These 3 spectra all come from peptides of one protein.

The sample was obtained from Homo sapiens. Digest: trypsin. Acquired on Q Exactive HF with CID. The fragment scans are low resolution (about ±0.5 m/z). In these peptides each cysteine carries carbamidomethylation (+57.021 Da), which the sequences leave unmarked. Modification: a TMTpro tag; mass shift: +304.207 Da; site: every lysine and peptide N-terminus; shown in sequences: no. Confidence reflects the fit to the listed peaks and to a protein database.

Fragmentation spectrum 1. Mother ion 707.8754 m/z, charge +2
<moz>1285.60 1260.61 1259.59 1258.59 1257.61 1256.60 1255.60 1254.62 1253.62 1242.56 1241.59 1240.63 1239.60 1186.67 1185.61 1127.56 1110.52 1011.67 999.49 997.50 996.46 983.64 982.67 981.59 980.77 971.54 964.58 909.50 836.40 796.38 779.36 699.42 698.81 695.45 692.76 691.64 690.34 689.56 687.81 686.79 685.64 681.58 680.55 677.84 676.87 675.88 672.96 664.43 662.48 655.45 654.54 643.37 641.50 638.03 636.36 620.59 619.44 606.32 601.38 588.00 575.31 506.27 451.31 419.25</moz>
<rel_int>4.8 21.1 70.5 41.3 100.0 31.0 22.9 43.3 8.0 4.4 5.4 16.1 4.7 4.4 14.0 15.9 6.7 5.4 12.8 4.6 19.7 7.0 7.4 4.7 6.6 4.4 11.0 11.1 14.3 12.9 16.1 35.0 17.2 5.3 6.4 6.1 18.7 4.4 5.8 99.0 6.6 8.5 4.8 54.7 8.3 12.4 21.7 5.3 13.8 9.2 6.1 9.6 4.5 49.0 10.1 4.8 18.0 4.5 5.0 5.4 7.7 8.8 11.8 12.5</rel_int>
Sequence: NSLCGYQIR 0.99
Identified fragments:
* 636.36 = y_5
* 796.38 = y_6
* 909.50 = y_7
* 996.46 = y_8
* 419.25 = b_1
* 506.27 = b_2
* 619.44 = b_3
* 779.36 = b_4
* 836.40 = b_5
* 999.49 = b_6
* 1127.56 = b_7
* 1240.63 = b_8
* 601.38 = b_3-H2O
* 1110.52 = b_7-NH3
* 971.54 = a_6
* 698.81 = parent-H2O++
* 620.59 = b_3 isotope
* 997.50 = y_8 isotope
* 1241.59 = b_8 isotope

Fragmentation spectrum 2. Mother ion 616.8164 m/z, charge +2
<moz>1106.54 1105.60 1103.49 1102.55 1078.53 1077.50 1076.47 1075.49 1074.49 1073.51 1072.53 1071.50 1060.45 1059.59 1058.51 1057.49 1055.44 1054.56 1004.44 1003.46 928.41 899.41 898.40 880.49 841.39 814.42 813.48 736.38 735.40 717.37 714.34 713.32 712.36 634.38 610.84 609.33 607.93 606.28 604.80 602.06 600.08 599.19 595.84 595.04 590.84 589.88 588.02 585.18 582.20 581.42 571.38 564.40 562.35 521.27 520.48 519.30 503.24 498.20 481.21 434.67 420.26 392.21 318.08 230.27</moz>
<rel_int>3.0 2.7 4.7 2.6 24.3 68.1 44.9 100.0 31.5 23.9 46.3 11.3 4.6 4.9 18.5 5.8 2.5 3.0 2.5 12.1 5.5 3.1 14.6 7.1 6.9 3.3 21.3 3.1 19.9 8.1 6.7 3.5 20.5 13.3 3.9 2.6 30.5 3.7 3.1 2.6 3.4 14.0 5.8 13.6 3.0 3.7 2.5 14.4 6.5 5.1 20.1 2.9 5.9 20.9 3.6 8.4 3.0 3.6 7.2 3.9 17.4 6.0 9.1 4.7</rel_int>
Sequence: SEITYCR 0.99
Identified fragments:
* 498.20 = y_3
* 599.19 = y_4
* 712.36 = y_5
* 841.39 = y_6
* 392.21 = b_1
* 521.27 = b_2
* 634.38 = b_3
* 735.40 = b_4
* 898.40 = b_5
* 1058.51 = b_6
* 318.08 = y_2-NH3
* 481.21 = y_3-NH3
* 582.20 = y_4-NH3
* 503.24 = b_2-H2O
* 717.37 = b_4-H2O
* 880.49 = b_5-H2O
* 606.28 = a_3
* 607.93 = parent-H2O++
* 600.08 = y_4 isotope
* 713.32 = y_5 isotope
* 736.38 = b_4 isotope
* 899.41 = b_5 isotope
* 1059.59 = b_6 isotope

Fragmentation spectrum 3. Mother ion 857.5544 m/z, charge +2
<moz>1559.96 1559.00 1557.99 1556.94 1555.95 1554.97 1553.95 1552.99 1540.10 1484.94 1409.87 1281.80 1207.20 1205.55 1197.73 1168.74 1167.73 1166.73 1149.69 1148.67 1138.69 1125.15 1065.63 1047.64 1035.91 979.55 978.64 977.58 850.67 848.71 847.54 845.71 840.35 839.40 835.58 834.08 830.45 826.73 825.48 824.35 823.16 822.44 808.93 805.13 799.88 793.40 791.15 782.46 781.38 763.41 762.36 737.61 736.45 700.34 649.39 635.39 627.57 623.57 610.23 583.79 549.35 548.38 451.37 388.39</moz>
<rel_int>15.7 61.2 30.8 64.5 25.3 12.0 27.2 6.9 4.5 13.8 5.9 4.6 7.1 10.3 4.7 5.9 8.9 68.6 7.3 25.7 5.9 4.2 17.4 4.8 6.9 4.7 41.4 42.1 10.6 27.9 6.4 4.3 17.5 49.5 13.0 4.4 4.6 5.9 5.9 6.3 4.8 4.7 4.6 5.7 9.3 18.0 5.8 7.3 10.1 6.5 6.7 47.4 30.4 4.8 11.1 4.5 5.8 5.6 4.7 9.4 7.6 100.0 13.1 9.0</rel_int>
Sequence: KLQSTPK 0.99
Identified fragments:
* 451.37 = y_1
* 548.38 = y_2
* 649.39 = y_3
* 736.45 = y_4
* 977.58 = y_6
* 737.61 = b_1
* 850.67 = b_2
* 1065.63 = b_4
* 1166.73 = b_5
* 583.79 = b_5++
* 847.54 = y_5-NH3
* 1047.64 = b_4-H2O
* 1148.67 = b_5-H2O
* 1138.69 = a_5
* 848.71 = parent-H2O++
* 549.35 = y_2 isotope
* 1167.73 = b_5 isotope

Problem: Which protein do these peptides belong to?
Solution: ATP-dependent RNA helicase DHX29 (DHX29, Q7Z478).

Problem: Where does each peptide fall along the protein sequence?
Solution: KLQSTPK (555-561), NSLCGYQIR (656-664), SEITYCR (1156-1162).

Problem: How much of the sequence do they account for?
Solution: The sequence coverage is 23 of 1369 residues, equal to 2%.